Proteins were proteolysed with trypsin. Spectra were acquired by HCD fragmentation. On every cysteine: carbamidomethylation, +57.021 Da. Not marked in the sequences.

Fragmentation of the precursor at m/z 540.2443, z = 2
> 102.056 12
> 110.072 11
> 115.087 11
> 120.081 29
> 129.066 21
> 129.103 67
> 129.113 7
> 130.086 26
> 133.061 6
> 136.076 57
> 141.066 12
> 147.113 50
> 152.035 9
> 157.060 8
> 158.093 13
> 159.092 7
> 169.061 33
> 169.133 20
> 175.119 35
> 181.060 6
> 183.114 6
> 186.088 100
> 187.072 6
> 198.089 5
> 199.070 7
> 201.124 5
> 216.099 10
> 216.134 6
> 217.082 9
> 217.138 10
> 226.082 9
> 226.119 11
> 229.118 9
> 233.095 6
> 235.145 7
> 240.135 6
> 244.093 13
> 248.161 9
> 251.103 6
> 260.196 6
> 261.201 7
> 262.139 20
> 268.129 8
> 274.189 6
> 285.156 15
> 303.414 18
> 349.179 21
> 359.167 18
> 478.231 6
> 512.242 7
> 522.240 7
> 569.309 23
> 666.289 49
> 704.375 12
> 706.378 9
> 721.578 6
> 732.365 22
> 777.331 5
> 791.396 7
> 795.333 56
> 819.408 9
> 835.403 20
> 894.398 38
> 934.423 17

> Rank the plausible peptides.
GQVEGMESSR
Probability correct: 99%

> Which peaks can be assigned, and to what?
| m/z | ion |
|---|---|
| 102.056 | Imm-E |
| 129.113 | Imm-R |
| 158.093 | a2 |
| 169.061 | b2-NH3 |
| 175.119 | y1 |
| 186.088 | b2 |
| 268.129 | b3-NH3 |
| 285.156 | b3 |
| 478.231 | y4 |
| 666.289 | y6 |
| 795.333 | y7 |
| 894.398 | y8 |

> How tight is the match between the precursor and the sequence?
By calculation the m/z is 540.2429, which means an error of +2.5 ppm.

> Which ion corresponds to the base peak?
m/z 186.088 is assigned as b2, that is, the first 2 residues (GQ), charge 1+.

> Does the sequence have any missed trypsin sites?
None.

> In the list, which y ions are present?
y1, y4, y6, y7 and y8.